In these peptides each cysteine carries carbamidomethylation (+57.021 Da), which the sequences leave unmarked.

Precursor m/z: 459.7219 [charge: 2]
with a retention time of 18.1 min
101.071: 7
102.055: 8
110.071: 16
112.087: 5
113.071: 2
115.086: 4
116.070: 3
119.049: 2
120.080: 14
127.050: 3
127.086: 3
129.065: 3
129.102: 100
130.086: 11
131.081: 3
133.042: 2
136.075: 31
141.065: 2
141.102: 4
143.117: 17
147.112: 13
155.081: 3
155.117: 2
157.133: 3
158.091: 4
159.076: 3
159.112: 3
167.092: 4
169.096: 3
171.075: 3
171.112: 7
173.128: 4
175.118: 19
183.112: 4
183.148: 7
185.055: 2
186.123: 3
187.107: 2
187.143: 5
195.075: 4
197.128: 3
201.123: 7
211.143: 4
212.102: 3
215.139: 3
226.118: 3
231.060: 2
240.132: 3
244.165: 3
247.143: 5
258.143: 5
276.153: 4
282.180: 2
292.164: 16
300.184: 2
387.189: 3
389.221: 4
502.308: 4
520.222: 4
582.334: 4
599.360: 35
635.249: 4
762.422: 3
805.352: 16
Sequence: IGLDDEEK - 0.99
PTMs: none; Formula: C38H63N9O17; Mass error: -5.4 ppm; Matched intensity: 40%; Backbone bonds with an ion: 6 of 7; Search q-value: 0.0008; Precursor neutral mass: 917.429 Da; Residues whose order the peaks leave open: D5-E6
Peak assignments:
101.071: 7 "?"
102.055: 8 "imm. E"
110.071: 16 "?"
112.087: 5 "?"
113.071: 2 "?"
115.086: 4 "?"
116.070: 3 "?"
119.049: 2 "?"
120.080: 14 "?"
127.050: 3 "?"
127.086: 3 "?"
129.065: 3 "?"
129.102: 100 "y1-H2O"
130.086: 11 "y1-NH3"
131.081: 3 "?"
133.042: 2 "?"
136.075: 31 "?"
141.065: 2 "?"
141.102: 4 "?"
143.117: 17 "a2"
147.112: 13 "y1"
155.081: 3 "?"
155.117: 2 "?"
157.133: 3 "?"
158.091: 4 "?"
159.076: 3 "?"
159.112: 3 "?"
167.092: 4 "?"
169.096: 3 "?"
171.075: 3 "?"
171.112: 7 "b2"
173.128: 4 "?"
175.118: 19 "?"
183.112: 4 "?"
183.148: 7 "?"
185.055: 2 "?"
186.123: 3 "?"
187.107: 2 "?"
187.143: 5 "?"
195.075: 4 "?"
197.128: 3 "?"
201.123: 7 "?"
211.143: 4 "?"
212.102: 3 "?"
215.139: 3 "?"
226.118: 3 "?"
231.060: 2 "?"
240.132: 3 "?"
244.165: 3 "?"
247.143: 5 "?"
258.143: 5 "y2-H2O"
276.153: 4 "y2"
282.180: 2 "?"
292.164: 16 "?"
300.184: 2 "?"
387.189: 3 "y3-H2O"
389.221: 4 "?"
502.308: 4 "?"
520.222: 4 "y4"
582.334: 4 "?"
599.360: 35 "?"
635.249: 4 "y5"
762.422: 3 "?"
805.352: 16 "y7"

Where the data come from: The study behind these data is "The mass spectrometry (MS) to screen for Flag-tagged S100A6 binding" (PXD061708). Taxon: Homo sapiens. The study looks for proteins that bind S100A6, to find regulatory factors linked to S100A6 in Hutchinson-Gilford progeria syndrome (HGPS) senescence. Flag-tagged S100A6 was expressed in HEK-293T cells and immunoprecipitated with anti-Flag. The pull-down was compared with a Flag-only control by LC-MS/MS. Recorded for this sample: strain: HEK-293T; material: cell lysate; treatment: anti-Flag pull-down of Flag-S100A6; genotype: overexpression of Flag-S100A6; extract: anti-Flag immunoprecipitate, SDS-PAGE gel band. Protease used: trypsin. Measured on Q Exactive (HCD).